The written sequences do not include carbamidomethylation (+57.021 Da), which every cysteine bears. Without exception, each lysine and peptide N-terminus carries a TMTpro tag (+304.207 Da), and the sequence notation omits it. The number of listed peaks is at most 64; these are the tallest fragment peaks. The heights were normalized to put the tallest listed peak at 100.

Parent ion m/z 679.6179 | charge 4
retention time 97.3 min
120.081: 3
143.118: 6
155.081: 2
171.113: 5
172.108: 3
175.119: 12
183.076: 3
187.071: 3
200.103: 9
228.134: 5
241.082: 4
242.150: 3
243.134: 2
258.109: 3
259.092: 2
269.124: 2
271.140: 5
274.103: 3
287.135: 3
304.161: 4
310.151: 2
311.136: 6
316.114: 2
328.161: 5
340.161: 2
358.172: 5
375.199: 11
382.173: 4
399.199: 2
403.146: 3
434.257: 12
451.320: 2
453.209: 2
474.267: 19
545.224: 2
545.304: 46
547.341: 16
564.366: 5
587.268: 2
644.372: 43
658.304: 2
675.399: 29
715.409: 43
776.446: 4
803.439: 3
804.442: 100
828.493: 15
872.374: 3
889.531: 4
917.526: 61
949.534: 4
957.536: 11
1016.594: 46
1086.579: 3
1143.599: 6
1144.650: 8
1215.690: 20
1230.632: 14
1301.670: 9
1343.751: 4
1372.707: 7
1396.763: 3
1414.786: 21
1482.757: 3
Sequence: ELQELVQAQAASGEELAVAVAER 99%
Mods: only the fixed ones; Calculated mass: 2714.4411 Da; Matched intensity: 93%; Backbone bonds with an ion: 22 of 22; Protein match: Retinaldehyde-binding protein 1 (Rlbp1, A6JC48); Position in protein: 65-87; Species: Rattus norvegicus; Measured neutral mass: 2714.442 Da
Interpreted peaks: 143.12 (AV-CO internal); 171.11 (AV internal); 172.11 (QA-CO internal); 175.12 (y1); 187.07 (GE internal); 200.10 (QA internal); 228.13 (VQ internal); 241.08 (EE-H2O internal); 242.15 (LQ internal); 243.13 (EL internal); 258.11 (QE internal); 259.09 (EE internal); 271.14 (AQA internal); 274.10 (SGE internal); 287.14 (y2-NH3); 304.16 (y2); 316.11 (GEE internal); 328.16 (QAQ internal); 358.17 (y3-NH3); 375.20 (y3); 399.20 (QAQA internal); 403.15 (SGEE internal); 434.26 (b1); 474.27 (y4); 545.30 (y5); 547.34 (b2); 644.37 (y6); 675.40 (b3); 715.41 (y7); 776.45 (a4); 804.44 (b4); 828.49 (y8); 889.53 (a5); 917.53 (b5); 957.54 (y9); 1016.59 (b6); 1086.58 (y10); 1143.60 (y11); 1144.65 (b7); 1215.69 (b8); 1230.63 (y12); 1301.67 (y13); 1343.75 (b9); 1372.71 (y14); 1396.76 (b10-H2O); 1414.79 (b10); 1482.76 (y15-H2O)

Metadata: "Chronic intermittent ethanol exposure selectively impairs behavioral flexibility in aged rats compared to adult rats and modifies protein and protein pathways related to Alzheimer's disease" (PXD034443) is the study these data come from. Sample organism: Rattus norvegicus. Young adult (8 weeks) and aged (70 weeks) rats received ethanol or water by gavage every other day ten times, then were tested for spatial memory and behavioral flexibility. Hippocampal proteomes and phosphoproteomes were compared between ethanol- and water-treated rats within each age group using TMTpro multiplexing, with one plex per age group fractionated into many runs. Sample conditions: material: hippocampus; time: aged (70 weeks old at start); tmt mix: ethanol gavage and water gavage rats; fraction: 16. Protein cleavage by trypsin. The instrument used was Q Exactive HF.